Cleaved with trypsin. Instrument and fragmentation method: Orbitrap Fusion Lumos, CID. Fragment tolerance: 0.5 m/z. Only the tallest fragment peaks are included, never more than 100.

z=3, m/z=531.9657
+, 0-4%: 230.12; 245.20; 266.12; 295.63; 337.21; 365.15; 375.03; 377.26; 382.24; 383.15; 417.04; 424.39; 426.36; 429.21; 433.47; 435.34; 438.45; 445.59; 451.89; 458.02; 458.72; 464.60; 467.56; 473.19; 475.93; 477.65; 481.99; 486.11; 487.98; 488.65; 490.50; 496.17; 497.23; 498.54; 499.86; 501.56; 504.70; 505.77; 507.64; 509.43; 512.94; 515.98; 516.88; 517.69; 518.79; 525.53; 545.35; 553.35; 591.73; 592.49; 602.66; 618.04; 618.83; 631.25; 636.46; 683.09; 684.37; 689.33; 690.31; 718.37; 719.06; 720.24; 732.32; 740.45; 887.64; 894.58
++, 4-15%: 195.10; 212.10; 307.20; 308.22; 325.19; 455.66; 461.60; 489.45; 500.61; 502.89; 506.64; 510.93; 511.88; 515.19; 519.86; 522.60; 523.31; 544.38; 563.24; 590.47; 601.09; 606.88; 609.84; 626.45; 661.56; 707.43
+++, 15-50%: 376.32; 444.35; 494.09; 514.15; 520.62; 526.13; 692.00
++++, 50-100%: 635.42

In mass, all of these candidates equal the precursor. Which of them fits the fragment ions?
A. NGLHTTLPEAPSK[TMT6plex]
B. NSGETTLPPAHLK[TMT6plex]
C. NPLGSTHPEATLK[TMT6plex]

NPLGSTHPEATLK[TMT6plex], candidate C.

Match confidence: 99%
Fragment assignments:
* 195.10 = b2-NH3
* 212.10 = b2
* 307.20 = b3-H2O
* 308.22 = b3-NH3
* 325.19 = b3
* 376.32 = y1
* 377.26 = y1 13C
* 382.24 = b4
* 444.35 = y6(2+)
* 461.60 = y11(3+)
* 489.45 = y2
* 490.50 = y2 13C
* 494.09 = y12(3+) or b10-H2O(2+)
* 502.89 = b10(2+)
* 526.13 = parent-H2O(3+)
* 590.47 = y3
* 606.88 = y9(2+)
* 609.84 = b12(2+)
* 635.42 = y10(2+)
* 661.56 = y4
* 692.00 = y11(2+)
* 707.43 = b7